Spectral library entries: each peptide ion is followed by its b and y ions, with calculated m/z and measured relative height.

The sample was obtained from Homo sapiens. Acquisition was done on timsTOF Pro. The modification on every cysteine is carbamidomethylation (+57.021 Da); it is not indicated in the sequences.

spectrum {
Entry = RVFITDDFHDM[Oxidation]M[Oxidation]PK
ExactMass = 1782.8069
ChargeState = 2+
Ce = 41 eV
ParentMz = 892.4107
ProductMz  Abundance  annotation
244.1656   126        y2
391.2010   696        y3
403.2452   455        b3
516.3293   809        b4
538.2364   544        y4
617.3770   493        b5
653.2633   696        y5
732.4039   999        b6
790.3222   506        y6
847.4308   379        b7
937.3906   746        y7
994.4993   354        b8
1052.4176  341        y8
1131.5582  531        b9
1246.5851  607        b10
1268.4922  266        y10
}

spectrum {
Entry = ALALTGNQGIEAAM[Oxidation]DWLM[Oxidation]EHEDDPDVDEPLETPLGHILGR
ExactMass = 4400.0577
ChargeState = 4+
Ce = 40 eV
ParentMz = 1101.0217
ProductMz  Abundance  annotation
256.1656   659        b3
369.2496   738        b4
458.3085   568        y4
470.2973   760        b5
482.2903   238        y9 2+
527.3188   284        b6
595.3674   284        y5
641.3617   659        b7
651.8801   999        y12 2+
652.3889   500        y6
769.4203   488        b8
773.9149   601        y14 2+
826.4418   284        b9
862.5258   454        y8
939.5258   352        b10
963.5734   601        y9
1044.5159  829        y19 2+
1068.5684  114        b11
1092.6160  307        y10
1139.6055  579        b12
1550.1633  272        b28 2+
}

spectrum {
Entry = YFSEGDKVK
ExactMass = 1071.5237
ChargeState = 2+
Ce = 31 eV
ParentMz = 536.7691
ProductMz  Abundance  annotation
311.1390   627        b2
374.2762   480        y3
398.1711   274        b3
489.3031   999        y4
546.3246   118        y5
675.3672   930        y6
762.3992   598        y7
909.4677   490        y8
926.4254   539        b8
}

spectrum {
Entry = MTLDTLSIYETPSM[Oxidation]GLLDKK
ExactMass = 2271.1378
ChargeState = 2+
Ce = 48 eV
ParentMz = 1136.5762
ProductMz  Abundance  annotation
275.2078   999        y2
346.1795   292        b3
390.2347   638        y3
461.2065   338        b4
503.3188   553        y4
562.2542   715        b5
616.4028   484        y5
673.4243   300        y6
675.3382   346        b6
762.3702   369        b7
820.4597   522        y7
1004.5445  430        y9
1038.5176  238        b9
1105.5922  484        y10
1167.5602  238        b10
1234.6348  430        y11
1268.6079  307        b11
1397.6981  407        y12
1510.7821  353        y13
1597.8142  77         y14
}

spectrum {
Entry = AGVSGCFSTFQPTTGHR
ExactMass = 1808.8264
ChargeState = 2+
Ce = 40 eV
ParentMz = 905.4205
ProductMz  Abundance  annotation
315.1663   743        b4
369.1993   410        y3
372.1878   563        b5
470.2470   628        y4
532.2184   999        b6
571.2947   384        y5
668.3475   756        y6
679.2868   538        b7
766.3188   346        b8
796.4060   615        y7
943.4744   166        y8
1014.4349  589        b10
1131.5542  474        y10
1142.4935  282        b11
1438.6532  819        y12
}

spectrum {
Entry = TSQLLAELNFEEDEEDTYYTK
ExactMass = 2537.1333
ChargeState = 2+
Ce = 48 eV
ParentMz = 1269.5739
ProductMz  Abundance  annotation
317.1456   351        b3
411.2238   538        y3
430.2296   999        b4
543.3137   801        b5
574.2872   571        y4
614.3508   110        b6
675.3348   626        y5
743.3934   724        b7
1117.5887  670        b10
1292.5165  680        y10
1490.7009  461        b13
}

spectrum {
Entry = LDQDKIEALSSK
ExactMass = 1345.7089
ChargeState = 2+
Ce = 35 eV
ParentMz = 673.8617
ProductMz  Abundance  annotation
229.1183   336        b2
234.1448   533        y2
321.1768   383        y3
357.1768   424        b3
434.2609   424        y4
472.2038   129        b4
505.2980   212        y5
600.2988   310        b5
634.3406   999        y6
713.3828   181        b6
747.4247   658        y7
842.4254   290        b7
875.5197   274        y8
913.4625   207        b8
990.5466   228        y9
1026.5466  300        b9
1118.6052  57         y10
1200.6107  357        b11
}

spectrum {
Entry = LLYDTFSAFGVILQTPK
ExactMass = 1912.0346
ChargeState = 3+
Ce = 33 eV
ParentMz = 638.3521
ProductMz  Abundance  annotation
244.1656   351        y2
345.2133   386        y3
390.2387   344        b3
473.2718   648        y4
505.2657   475        b4
586.3559   317        y5
606.3134   358        b5
699.4399   999        y6
798.5084   358        y7
840.4138   76         b7
855.5298   496        y8
911.4509   179        b8
1002.5983  324        y9
1058.5193  165        b9
1160.6674  317        y11
}

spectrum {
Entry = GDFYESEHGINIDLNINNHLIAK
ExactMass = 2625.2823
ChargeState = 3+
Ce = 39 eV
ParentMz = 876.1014
ProductMz  Abundance  annotation
320.1241   453        b3
461.7771   509        y8 2+
483.1854   416        b8 2+
483.1874   426        b4
518.7985   870        y9 2+
575.3406   999        y10 2+
581.3770   259        y5
612.2300   666        b5
625.2596   666        b11 2+
632.8541   657        y11 2+
681.8017   537        b12 2+
699.2620   509        b6
739.3151   583        b13 2+
746.4175   647        y13 2+
795.8572   546        b14 2+
809.4628   287        y7
828.3046   314        b7
852.8787   666        b15 2+
922.5469   259        y8
965.3635   139        b8
966.4421   490        b17 2+
1036.5898  268        y9
1072.5583  324        y19 2+
1148.5350  638        b20 2+
1149.6738  111        y10
1154.0901  509        y20 2+
1227.6243  527        y21 2+
1264.7008  407        y11
1477.6230  213        b13
}

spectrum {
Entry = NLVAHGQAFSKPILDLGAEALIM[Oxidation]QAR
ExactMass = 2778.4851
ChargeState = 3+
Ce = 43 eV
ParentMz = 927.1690
ProductMz  Abundance  annotation
327.2027   663        b3
398.2398   365        b4
513.2618   586        b10 2+
521.2501   211        y4
535.2987   989        b5
577.3093   634        b11 2+
592.3202   336        b6
625.8356   999        b12 2+
634.3341   500        y5
652.3373   384        y12 2+
682.3777   403        b13 2+
738.9197   144        b14 2+
747.4182   538        y6
765.4214   596        y14 2+
791.4159   826        b8
796.4332   557        b15 2+
813.9478   730        y15 2+
818.4553   461        y7
852.9752   692        b16 2+
881.4860   653        b17 2+
917.0045   509        b18 2+
938.4843   759        b9
947.4979   509        y8
981.5258   250        b19 2+
995.0455   413        y18 2+
1017.0444  682        b20 2+
1018.5350  96         y9
1025.5164  115        b10
1073.5864  538        b21 2+
1075.5564  230        y10
1094.5934  394        y20 2+
1123.1041  586        y21 2+
1153.6113  240        b11
1191.6335  528        y22 2+
1227.1521  461        y23 2+
1276.6863  970        y24 2+
1416.7516  106        y13
}

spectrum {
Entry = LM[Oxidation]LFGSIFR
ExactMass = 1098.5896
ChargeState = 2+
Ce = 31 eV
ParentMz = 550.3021
ProductMz  Abundance  annotation
261.1267   273        b2
322.1874   270        y2
374.2108   234        b3
435.2714   100        y3
521.2792   28         b4
522.3035   367        y4
579.3250   743        y5
726.3933   682        y6
839.4774   999        y7
986.5128   117        y8
}

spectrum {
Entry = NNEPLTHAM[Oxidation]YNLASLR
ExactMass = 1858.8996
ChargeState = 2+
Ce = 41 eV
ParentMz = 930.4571
ProductMz  Abundance  annotation
229.0931   154        b2
455.1885   261        b4
568.2725   599        b5
673.3992   784        y6
806.3792   584        b7
836.4625   200        y7
983.4979   615        y8
1024.4517  615        b9
1054.5350  400        y9
1191.5939  999        y10
}

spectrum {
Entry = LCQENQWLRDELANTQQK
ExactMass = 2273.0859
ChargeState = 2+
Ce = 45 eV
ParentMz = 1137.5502
ProductMz  Abundance  annotation
403.2299   749        y3
504.2776   562        y4
618.3206   479        y5
645.2661   999        b5
931.4843   229        y8
1202.6124  833        y10
}

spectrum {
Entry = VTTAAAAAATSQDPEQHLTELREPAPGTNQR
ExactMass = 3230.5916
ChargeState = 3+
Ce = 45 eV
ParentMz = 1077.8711
ProductMz  Abundance  annotation
303.1775   391        y2
373.2082   541        b4
417.2205   575        y3
444.2453   408        b5
515.2824   366        b6
586.3195   849        b7
619.8336   308        y11 2+
657.3566   500        b8
672.3423   724        y6
684.3549   533        y12 2+
728.3937   924        b9
734.8788   533        y13 2+
791.4208   541        y14 2+
829.4414   508        b10
840.4323   308        y8
859.9503   766        y15 2+
923.9796   633        y16 2+
1037.0272  999        y18 2+
1044.5320  208        b12
1094.5406  741        y19 2+
1158.5699  649        y20 2+
1159.5590  175        b13
1202.0861  450        y21 2+
1252.6099  508        y22 2+
1288.1284  441        y23 2+
1323.6470  716        y24 2+
1359.1655  558        y25 2+
1394.6841  225        y26 2+
1430.2026  483        y27 2+
1516.2450  83         y29 2+
}